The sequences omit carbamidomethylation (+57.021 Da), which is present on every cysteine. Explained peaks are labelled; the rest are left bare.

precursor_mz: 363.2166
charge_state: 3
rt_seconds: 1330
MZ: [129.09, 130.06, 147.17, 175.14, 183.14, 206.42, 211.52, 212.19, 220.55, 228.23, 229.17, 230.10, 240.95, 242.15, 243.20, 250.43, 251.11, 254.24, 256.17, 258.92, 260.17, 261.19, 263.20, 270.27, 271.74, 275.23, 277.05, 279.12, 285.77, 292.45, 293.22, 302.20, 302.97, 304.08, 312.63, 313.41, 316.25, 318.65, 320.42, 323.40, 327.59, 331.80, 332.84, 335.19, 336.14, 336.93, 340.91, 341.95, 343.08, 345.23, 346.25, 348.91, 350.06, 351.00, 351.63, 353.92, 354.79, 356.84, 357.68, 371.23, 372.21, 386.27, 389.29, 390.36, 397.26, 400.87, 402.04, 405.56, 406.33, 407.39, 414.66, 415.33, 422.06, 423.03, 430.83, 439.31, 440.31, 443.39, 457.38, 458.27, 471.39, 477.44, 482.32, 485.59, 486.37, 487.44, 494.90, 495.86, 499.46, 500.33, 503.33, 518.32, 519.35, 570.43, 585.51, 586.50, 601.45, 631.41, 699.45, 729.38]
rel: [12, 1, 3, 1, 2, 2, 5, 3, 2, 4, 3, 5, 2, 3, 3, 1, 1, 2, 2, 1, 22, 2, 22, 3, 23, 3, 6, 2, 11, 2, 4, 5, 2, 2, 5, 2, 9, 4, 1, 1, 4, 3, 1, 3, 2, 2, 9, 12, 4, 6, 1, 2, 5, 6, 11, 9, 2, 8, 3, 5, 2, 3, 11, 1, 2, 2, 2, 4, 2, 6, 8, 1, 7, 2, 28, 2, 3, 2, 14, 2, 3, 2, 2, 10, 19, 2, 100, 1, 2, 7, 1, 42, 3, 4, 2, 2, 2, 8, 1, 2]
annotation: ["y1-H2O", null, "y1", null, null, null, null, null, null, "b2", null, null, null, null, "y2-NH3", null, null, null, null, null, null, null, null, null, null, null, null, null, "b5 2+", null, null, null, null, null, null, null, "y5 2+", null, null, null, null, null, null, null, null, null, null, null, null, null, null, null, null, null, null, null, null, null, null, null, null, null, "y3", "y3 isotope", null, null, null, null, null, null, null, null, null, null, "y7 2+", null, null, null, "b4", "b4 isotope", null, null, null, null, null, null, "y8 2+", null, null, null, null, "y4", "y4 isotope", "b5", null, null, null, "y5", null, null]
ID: VKTQIEELK (high, 99%)
Calculated monoisotopic mass: 1086.6285 Da | Precursor mass error: -0.5 ppm | Intensity explained: 42% | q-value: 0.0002 | Protein match: thioredoxin-dependent peroxiredoxin (NWMN_1755, A0A0H3K9A6) | Protein positions: 139-147 | Protein's organism: Staphylococcus aureus | Precursor neutral mass: 1086.628 Da | Order not shown by the fragments: T3-Q4, E7-L8

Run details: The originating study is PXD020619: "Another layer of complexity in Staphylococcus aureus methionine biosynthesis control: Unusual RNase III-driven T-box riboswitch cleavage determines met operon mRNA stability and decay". Organism: Staphylococcus aureus subsp. aureus str. Newman. Experimental condition: strain: Newman; material: cells; medium: chemically defined medium without methionine; treatment: methionine addition after methionine deprivation; dose: 10 mM methionine; time: 60 min after methionine addition; method: Orbitrap Elite, label-free. Protein cleavage by trypsin. Fragmentation by CID. Low-resolution MS/MS; allow 0.5 m/z on fragment masses.